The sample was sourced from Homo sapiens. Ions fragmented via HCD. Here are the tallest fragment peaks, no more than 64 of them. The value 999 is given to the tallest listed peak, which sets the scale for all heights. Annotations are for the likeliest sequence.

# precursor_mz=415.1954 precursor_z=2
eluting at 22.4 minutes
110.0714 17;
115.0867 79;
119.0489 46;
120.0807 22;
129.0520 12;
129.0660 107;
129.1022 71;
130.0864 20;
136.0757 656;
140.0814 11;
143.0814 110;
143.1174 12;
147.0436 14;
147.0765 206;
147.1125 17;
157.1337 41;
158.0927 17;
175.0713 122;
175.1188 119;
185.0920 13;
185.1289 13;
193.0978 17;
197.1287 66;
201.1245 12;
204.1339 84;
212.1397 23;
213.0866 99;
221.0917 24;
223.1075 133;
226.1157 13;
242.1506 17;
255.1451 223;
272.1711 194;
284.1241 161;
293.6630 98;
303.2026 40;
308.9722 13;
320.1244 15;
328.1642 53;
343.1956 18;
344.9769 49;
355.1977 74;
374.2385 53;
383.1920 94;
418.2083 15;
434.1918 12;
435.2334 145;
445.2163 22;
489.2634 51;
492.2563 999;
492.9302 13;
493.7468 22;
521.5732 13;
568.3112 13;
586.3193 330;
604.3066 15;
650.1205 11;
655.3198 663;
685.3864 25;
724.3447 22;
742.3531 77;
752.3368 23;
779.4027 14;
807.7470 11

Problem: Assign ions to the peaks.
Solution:
mz,ion
175.1188,y1+
272.1711,y2+
435.2334,y3+
492.2563,y4+
655.3198,y5+
328.1642,y5++
742.3531,y6+
175.0713,b2+
158.0927,y1-NH3+
255.1451,y2-NH3+
418.2083,y3-NH3+
724.3447,y6-H2O+
320.1244,b3-H2O+
147.0765,a2+
193.0978,int(YG-CO)
221.0917,int(YG)
136.0757,imm(Y)

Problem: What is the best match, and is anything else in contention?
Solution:
#1 SSYGYPR (firm)